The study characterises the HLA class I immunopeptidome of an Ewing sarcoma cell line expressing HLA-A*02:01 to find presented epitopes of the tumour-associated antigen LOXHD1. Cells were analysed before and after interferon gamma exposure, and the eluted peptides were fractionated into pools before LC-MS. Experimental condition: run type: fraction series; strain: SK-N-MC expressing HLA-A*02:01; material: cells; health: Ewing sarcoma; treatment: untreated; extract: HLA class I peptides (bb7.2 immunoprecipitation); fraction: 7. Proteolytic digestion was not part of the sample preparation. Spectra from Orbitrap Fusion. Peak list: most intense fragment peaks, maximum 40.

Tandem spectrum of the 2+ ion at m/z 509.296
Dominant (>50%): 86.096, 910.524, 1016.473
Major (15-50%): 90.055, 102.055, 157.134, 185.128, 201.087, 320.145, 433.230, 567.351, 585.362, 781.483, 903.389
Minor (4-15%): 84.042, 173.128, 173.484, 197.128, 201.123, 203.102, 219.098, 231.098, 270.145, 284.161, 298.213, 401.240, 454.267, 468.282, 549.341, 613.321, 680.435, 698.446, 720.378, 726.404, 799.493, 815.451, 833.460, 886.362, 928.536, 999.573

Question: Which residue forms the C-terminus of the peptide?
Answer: Alanine (A)

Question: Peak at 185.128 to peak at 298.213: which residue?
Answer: The residue mass of leucine or isoleucine (L/I) is 113.084, which matches the gap of 113.085.

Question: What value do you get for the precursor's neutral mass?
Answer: 1016.577 Da, the result of (m/z minus 1.00728) times 2.

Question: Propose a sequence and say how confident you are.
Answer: ALISTVLTEA, probability 99%

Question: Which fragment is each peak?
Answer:
90.055,y1+
219.098,y2+
320.145,y3+
433.230,y4+
720.378,y7+
833.460,y8+
185.128,b2+
298.213,b3+
585.362,b6+
698.446,b7+
799.493,b8+
928.536,b9+
201.087,y2-H2O+
815.451,y8-H2O+
468.282,b5-H2O+
567.351,b6-H2O+
680.435,b7-H2O+
781.483,b8-H2O+
910.524,b9-H2O+
157.134,a2+
173.128,int IS-CO
201.123,int IS
203.102,int TE-CO
231.098,int TE
401.240,int ISTV
86.096,L/I immonium
102.055,E immonium

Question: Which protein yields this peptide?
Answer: HEAT repeat-containing protein 6 (HEATR6, Q6AI08), residues 959 to 968.

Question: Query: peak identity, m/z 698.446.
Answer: The peak at m/z 698.446 is b7+: the first 7 residues (ALISTVL), charge 1+.

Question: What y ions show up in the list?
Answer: y1, y2, y3, y4, y7 and y8.